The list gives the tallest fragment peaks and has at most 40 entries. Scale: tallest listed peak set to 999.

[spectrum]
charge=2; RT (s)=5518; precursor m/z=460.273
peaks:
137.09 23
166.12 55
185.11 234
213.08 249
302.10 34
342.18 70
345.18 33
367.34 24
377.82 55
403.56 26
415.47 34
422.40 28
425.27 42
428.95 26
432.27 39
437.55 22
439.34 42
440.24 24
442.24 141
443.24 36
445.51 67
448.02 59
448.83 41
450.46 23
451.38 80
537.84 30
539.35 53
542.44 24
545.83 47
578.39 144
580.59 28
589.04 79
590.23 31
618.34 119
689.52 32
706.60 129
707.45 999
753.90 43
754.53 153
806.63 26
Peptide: LVELYK(+8.01)F - very high, 99%
Modifications: a heavy SILAC label on K6 | Molecular formula: C40[13C]6H70N6[15N]2O11 | Calculated monoisotopic mass: 918.5306 Da | Share of listed intensity explained: 62% | Backbone bonds with an ion: 4 of 6 | Protein: Capsular polysaccharide biosynthesis protein CapI (capI, A0A0H3KA17) | Location: 363-369 | Residues whose order the peaks leave open: L1-V2, L4-Y5
Peak assignments:
y(1) 166.12
y(2) 302.10
y(4) 578.39
y(5) 707.45
b(2) 213.08
b(3) 342.18
b(5) 618.34
b(6) 754.53
a(2) 185.11
precursor-18^2 451.38

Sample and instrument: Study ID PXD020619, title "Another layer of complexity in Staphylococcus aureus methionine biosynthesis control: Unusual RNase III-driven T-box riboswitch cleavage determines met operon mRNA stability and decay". Taxon: Staphylococcus aureus subsp. aureus str. Newman. Peptides were produced with trypsin as the protease. Method used for fragmentation: CID. Expect fragment mass errors of up to 0.5 m/z.